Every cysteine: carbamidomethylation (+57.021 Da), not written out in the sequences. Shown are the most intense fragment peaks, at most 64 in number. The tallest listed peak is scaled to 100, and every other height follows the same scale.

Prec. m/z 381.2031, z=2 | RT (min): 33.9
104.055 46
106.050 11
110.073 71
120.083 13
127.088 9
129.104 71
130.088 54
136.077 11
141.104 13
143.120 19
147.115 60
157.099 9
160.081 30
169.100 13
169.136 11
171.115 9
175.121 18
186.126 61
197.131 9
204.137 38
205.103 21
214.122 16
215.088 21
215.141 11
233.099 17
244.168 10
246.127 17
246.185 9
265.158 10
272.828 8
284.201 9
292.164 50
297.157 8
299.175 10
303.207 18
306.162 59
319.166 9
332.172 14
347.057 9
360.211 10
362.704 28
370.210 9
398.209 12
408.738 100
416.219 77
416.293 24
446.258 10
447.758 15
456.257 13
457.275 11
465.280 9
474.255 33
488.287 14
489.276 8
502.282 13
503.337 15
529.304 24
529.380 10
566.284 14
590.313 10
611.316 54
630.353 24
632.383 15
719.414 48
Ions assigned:
ion	m/z
y1 +K	147.115
y2 +G	204.137
y3 +D	319.166
y4 +P	416.219
y5 +L	529.304
y5²⁺	265.158
y6 +T	630.353
b2 +MT	233.099
y1-H2O	129.104
y1-NH3	130.088
y2-H2O	186.126
y4-H2O	398.209
b2-H2O	215.088
a2	205.103
Imm-M	104.055
Candidates:
#1 MTLPDGK, probability 99%
Mods: none
Chemical formula: C32H56N8O11S
Calculated monoisotopic mass: 760.3789 Da
Explained intensity: 36%
Protein's organism: Carnobacterium maltaromaticum
Precursor neutral mass: 760.392 Da
Residues the ladder does not order: none
Another precursor seems to contribute: RVMSHLLGVK, charge 3, m/z 380.57; its peaks: y2 246.185, y3 303.207, y4 416.293, b4 474.255, y5 529.380, b5 611.316

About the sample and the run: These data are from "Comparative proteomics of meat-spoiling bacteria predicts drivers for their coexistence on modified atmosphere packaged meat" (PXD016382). Recorded for this sample: material: bacterial cells; medium: meat simulation medium; time: exponential growth phase. Proteolysis was carried out with trypsin. Instrument: Q Exactive HF-X, HCD.